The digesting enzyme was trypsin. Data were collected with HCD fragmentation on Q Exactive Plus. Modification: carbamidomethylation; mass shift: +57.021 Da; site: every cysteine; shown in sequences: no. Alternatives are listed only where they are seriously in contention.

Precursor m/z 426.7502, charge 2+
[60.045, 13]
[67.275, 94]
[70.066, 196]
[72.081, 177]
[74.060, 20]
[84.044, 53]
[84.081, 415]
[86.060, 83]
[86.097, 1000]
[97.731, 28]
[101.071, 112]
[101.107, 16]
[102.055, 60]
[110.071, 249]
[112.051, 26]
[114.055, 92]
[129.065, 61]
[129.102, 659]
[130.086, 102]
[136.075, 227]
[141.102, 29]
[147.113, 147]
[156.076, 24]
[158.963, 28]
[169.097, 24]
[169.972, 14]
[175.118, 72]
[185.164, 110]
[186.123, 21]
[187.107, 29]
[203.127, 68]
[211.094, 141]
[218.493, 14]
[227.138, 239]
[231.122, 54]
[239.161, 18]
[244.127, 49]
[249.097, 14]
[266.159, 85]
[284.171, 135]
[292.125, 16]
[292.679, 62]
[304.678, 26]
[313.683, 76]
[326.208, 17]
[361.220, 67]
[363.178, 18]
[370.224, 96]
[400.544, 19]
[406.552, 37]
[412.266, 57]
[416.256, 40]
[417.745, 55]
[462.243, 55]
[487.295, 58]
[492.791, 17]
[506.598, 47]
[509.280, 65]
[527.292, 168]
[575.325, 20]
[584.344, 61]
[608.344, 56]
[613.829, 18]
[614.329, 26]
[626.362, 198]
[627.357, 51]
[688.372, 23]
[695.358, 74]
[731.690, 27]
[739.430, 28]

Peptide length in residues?
The peptide has 7 residues.

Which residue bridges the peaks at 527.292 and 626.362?
Here the gap is 99.070, a match for valine (V) with its residue mass of 99.068.

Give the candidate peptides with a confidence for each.
1) (ac)-ALVDKHK (very high, 99%)

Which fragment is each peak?
72.08  imm. V
84.08  imm. K-17
86.06  a1
86.10  imm. L/I
101.11  imm. K
110.07  imm. H
114.06  b1
129.10  y1-18
130.09  y1-17
147.11  y1
227.14  b2
244.13  int(DK)
266.16  y2-18
284.17  y2
304.68  y5-18^2
313.68  y5^2
326.21  b3
361.22  y6-18^2
370.22  y6^2
412.27  y3
417.75  p-18^2
509.28  y4-18
527.29  y4
608.34  y5-18
626.36  y5
688.37  b6-18

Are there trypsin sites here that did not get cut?
The enzyme failed to cut after K5, giving a count of 1.

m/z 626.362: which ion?
m/z 626.362, ion y5, the last 5 residues (VDKHK), charge 1+.

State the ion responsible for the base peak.
m/z 86.097 is assigned as imm. L/I, that is, the immonium ion of leucine or isoleucine.

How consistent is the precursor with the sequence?
The theoretical value, m/z 426.7505, yields a relative error of -0.8 ppm.